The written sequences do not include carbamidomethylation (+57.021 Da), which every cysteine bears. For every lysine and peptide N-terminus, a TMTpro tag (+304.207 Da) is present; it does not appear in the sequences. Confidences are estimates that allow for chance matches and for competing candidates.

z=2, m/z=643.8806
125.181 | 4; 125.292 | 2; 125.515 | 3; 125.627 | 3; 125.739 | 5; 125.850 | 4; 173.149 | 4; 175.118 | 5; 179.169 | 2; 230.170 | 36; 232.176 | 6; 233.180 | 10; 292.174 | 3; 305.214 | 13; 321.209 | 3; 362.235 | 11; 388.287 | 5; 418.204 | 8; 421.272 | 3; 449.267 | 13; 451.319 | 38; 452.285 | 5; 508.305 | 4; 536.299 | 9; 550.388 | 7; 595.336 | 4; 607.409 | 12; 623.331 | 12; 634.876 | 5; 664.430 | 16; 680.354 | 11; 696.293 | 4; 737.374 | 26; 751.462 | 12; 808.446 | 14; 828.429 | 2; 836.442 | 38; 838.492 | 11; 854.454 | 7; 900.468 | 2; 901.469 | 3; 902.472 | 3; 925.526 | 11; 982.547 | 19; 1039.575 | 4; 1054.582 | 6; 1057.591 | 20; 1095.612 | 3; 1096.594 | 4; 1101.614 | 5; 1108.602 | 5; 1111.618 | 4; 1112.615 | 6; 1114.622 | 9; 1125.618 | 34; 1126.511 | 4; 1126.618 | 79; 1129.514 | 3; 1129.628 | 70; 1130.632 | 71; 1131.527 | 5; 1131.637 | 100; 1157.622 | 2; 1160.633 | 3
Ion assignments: 305.214 -> tag ion; 362.235 -> b(1); 421.272 -> a(2); 449.267 -> b(2); 451.319 -> y(1); 508.305 -> a(3); 536.299 -> b(3); 550.388 -> y(2); 595.336 -> a(4); 607.409 -> y(3); 623.331 -> b(4); 634.876 -> precursor-18^2; 664.430 -> y(4); 680.354 -> b(5); 737.374 -> b(6); 751.462 -> y(5); 808.446 -> a(7); 836.442 -> b(7); 838.492 -> y(6); 925.526 -> y(7)
Top candidate: GSSSGGVK - 99%
Mods: only the fixed ones | Elemental formula: C42[13C]14H97N11[15N]4O18 | Mass error: -1.6 ppm | Intensity explained: 32% | Backbone bonds with an ion: 7 of 7 | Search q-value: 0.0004 | Neutral mass: 1285.747 Da

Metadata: Organism: Homo sapiens. The peptides result from digestion with trypsin. The fragmentation method was HCD, and the measurements were made on Orbitrap Exploris 480.